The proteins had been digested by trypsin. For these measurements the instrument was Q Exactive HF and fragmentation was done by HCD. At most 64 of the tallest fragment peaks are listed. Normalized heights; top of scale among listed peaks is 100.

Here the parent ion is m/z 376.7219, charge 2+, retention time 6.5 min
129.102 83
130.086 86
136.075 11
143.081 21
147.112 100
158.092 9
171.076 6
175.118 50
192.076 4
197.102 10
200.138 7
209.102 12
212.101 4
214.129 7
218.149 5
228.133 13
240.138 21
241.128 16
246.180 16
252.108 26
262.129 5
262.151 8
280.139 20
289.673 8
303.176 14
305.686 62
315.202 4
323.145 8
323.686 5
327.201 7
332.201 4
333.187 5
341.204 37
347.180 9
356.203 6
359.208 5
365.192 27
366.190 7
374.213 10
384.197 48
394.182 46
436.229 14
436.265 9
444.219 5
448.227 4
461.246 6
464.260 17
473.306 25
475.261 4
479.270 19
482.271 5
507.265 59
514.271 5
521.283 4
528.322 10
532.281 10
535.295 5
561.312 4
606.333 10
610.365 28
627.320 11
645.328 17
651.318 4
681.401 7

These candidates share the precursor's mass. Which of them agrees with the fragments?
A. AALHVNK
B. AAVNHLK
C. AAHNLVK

The answer is AAHNLVK, option C. How many b and y ions match? 7 for A, 7 for B and 12 for C.

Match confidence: secure
Peaks accounted for: 147.112 [y(1)], 246.180 [y(2)], 473.306 [y(4)], 610.365 [y(5)], 305.686 [y(5) 2+], 681.401 [y(6)], 341.204 [y(6) 2+], 143.081 [b(2)], 280.139 [b(3)], 394.182 [b(4)], 507.265 [b(5)], 606.333 [b(6)], 129.102 [y(1)-H2O], 130.086 [y(1)-NH3], 262.129 [b(3)-H2O], 366.190 [a(4)], 479.270 [a(5)], 200.138 [internal NL-CO], 209.102 [internal AH], 228.133 [internal NL], 252.108 [internal HN], 323.145 [internal AHN], 327.201 [internal NLV], 365.192 [internal HNL], 436.229 [internal AHNL], 464.260 [internal HNLV]